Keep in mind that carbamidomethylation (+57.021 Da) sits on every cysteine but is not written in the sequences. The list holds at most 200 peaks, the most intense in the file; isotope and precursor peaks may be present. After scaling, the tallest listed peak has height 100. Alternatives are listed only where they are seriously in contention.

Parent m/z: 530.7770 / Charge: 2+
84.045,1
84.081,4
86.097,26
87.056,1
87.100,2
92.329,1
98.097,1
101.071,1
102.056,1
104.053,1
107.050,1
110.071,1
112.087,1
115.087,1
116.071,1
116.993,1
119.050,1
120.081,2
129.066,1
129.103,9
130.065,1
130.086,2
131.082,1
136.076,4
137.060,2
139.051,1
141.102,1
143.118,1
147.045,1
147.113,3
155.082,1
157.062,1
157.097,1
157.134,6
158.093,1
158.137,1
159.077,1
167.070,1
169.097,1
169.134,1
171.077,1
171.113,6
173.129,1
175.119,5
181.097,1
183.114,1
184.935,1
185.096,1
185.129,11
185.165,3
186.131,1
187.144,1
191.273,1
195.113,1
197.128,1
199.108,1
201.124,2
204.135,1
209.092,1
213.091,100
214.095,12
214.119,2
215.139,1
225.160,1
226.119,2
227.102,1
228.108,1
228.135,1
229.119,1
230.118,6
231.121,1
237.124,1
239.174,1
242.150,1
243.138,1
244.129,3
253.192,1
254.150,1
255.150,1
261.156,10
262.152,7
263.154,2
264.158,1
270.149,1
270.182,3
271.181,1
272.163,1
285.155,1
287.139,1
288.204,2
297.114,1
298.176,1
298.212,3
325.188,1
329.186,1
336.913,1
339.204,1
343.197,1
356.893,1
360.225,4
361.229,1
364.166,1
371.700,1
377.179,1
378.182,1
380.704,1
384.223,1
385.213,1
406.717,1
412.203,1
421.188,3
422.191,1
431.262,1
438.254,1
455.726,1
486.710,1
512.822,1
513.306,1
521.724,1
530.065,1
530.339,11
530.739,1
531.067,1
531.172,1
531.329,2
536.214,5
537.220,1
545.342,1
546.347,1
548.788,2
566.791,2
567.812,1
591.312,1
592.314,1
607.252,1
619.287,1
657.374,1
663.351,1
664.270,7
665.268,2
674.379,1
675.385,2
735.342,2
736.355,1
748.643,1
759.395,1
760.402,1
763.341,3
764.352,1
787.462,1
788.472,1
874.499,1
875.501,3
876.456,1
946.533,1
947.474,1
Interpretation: IALVGAN(deam)GCGK
Estimated probability: 99%
Could also be: -
Calculated monoisotopic mass: 1059.5383 Da; Precursor error: +1.1 ppm; Share of listed intensity explained: 26%; Bonds covered: 9 of 10; From protein: Protein GCN20 (GCN20, P43535); Protein positions: 561-571; Precursor neutral mass: 1059.539 Da; Order not fixed by the main ion series: I1-A2
Fragment assignments:
147.113 y1
204.135 y2
364.166 y3
421.188 y4
536.214 y5
607.252 y6
664.270 y7
763.341 y8
185.129 b2
298.212 b3
129.103 y1-H2O
130.086 y1-NH3
157.134 a2
228.135 int. VGA
270.182 int. LVG
84.081 imm(K-NH3)
86.097 imm(L/I)
87.100 imm(L/I) 13C
158.137 a2 13C
186.131 b2 13C
422.191 y4 13C
537.220 y5 13C
665.268 y7 13C

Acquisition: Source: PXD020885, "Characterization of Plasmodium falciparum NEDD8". This sample is of Saccharomyces cerevisiae origin. Anti-HA immunoprecipitation from yeast lysates; eluates run briefly into a 12% SDS-PAGE gel, single band excised, reduced, alkylated and trypsin digested in-gel, C18 ZipTip desalted; LC-MS/MS on a Q Exactive HF with HCD fragmentation. Sample conditions: strain: BY4741; material: anti-HA immunoprecipitate of cell lysate; genotype: wild type; treatment: anti-HA immunoprecipitation; medium: YPD; extract: in-gel tryptic digest. Proteins were digested with trypsin. The mass spectrometer used was Q Exactive HF, with HCD as the fragmentation method.